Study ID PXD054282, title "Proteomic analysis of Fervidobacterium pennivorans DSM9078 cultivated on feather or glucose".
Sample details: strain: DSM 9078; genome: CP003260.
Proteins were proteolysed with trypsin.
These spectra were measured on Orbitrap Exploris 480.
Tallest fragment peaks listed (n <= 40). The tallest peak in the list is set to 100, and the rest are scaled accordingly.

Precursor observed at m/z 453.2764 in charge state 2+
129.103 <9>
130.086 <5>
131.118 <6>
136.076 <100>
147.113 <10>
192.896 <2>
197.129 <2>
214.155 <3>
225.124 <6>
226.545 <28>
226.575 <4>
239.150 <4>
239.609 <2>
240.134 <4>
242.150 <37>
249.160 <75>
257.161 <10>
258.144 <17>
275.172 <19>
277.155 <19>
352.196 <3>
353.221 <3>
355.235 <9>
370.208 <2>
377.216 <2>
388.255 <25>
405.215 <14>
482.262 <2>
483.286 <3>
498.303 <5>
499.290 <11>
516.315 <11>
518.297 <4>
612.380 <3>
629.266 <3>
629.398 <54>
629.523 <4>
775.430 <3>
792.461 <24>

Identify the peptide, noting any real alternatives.
LYLQIQK [0.99]

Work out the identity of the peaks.
129.103 = y1-H2O; 130.086 = y1-NH3; 136.076 = imm. Y; 147.113 = y1; 214.155 = LQ-CO internal; 242.150 = LQ internal; 249.160 = a2; 257.161 = y2-H2O; 258.144 = y2-NH3; 275.172 = y2; 277.155 = b2; 355.235 = LQI internal; 370.208 = QIQ internal; 388.255 = y3; 405.215 = YLQ internal; 498.303 = y4-H2O; 499.290 = y4-NH3; 516.315 = y4; 518.297 = b4; 629.398 = y5; 775.430 = y6-NH3; 792.461 = y6